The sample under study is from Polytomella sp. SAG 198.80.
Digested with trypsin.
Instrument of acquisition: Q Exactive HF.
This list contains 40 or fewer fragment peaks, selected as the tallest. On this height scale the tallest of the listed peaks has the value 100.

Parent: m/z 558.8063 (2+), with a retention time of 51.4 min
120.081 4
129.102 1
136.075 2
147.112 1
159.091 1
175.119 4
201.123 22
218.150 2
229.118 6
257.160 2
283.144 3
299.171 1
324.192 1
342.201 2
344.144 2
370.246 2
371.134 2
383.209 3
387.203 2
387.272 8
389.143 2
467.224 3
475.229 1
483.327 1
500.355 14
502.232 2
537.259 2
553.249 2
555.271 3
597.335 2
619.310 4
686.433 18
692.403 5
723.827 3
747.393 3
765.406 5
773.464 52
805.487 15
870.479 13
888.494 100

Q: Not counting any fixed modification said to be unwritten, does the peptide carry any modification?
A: Negative.

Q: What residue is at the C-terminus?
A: Arginine, written R.

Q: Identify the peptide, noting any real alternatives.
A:
1) DLDSWLLVR: 99%

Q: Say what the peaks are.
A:
175.119 → y1
387.272 → y3
500.355 → y4
686.433 → y5
773.464 → y6
888.494 → y7
229.118 → b2
344.144 → b3
257.160 → y2-NH3
370.246 → y3-NH3
483.327 → y4-NH3
870.479 → y7-H2O
201.123 → a2
371.134 → internal DSW-H2O
387.203 → internal SWL
389.143 → internal DSW
502.232 → internal LDSW
159.091 → imm(W)